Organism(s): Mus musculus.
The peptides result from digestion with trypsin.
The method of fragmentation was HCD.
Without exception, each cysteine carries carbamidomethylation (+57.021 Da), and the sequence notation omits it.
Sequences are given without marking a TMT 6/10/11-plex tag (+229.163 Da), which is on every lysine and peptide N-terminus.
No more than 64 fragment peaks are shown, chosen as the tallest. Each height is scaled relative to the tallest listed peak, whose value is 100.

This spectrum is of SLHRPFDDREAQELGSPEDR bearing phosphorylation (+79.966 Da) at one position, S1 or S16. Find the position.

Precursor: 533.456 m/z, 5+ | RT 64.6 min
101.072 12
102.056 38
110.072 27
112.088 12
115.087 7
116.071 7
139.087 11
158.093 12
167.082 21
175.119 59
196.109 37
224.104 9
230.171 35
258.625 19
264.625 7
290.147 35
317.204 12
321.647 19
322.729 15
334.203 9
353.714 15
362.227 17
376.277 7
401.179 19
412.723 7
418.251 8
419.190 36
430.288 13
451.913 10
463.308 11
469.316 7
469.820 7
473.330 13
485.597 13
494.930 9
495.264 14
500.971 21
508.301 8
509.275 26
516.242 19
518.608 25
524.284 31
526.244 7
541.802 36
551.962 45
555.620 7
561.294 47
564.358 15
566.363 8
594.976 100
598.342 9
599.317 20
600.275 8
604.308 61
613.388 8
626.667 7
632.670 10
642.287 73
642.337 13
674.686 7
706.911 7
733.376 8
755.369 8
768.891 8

The modification is located at S16, i.e. SLHRPFDDREAQELGS[Phospho]PEDR. Ion evidence (b_7++ at 541.802, b_12+++ at 561.294 and b_13+++ at 604.308) fits S16, not S1.

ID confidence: high, 99%
Peaks accounted for: 642.287 (y_6-H3PO4); 604.308 (b_13+++); 175.119 (y_1); 561.294 (b_12+++); 102.056 (E immonium); 541.802 (b_7++); 419.190 (y_3); 290.147 (y_2); 230.171 (intact tag); 110.072 (H immonium); 518.608 (b_11+++); 599.317 (b_8++); 516.242 (y_4); 258.625 (y_4++); 321.647 (y_6-H3PO4++); 401.179 (y_3-H2O); 362.227 (b_4++); 353.714 (b_4-NH3++); 495.264 (b_10+++ isotope); 430.288 (b_2); 112.088 (R-NH3 immonium); 101.072 (Q immonium); 317.204 (b_1); 158.093 (y_1-NH3); 451.913 (b_9+++); 494.930 (b_10+++); 768.891 (b_11-NH3++); 755.369 (y_7-H3PO4); 733.376 (b_10-NH3++)